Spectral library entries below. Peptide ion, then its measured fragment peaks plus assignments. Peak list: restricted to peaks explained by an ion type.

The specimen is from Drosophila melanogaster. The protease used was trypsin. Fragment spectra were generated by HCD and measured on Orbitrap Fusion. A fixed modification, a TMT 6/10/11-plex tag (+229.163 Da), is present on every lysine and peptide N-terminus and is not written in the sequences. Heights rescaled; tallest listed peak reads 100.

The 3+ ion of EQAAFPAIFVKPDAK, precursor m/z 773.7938
120.0807 13 immonium F
169.0970 8 int PA
230.1698 92 whole tag
282.1807 7 int PAI
331.2172 12 a1
359.2121 28 b1
376.2750 14 y1
447.3120 70 y2
487.2705 28 b2
508.8279 13 y5^2+
530.3128 10 a3
558.3078 35 b3
558.3614 8 y6^2+
601.3500 9 a4
604.4015 7 int FVK
629.3448 70 b4
631.8964 11 y7^2+
632.3976 12 y7^2+ iso1
659.3918 100 y4
748.4184 15 a5
776.4130 78 b5
830.9942 18 b11^2+
831.4956 31 b11^2+ iso1
885.5751 15 int PAIFVK
937.0341 7 b13^2+
937.5359 15 b13^2+ iso1
944.5029 27 b7
1016.6495 17 y5
1057.5869 14 b8
1115.7174 7 y6
1204.6549 7 b9
1205.6577 8 b9 iso1
1262.7859 8 y7
Confidence in the match: confident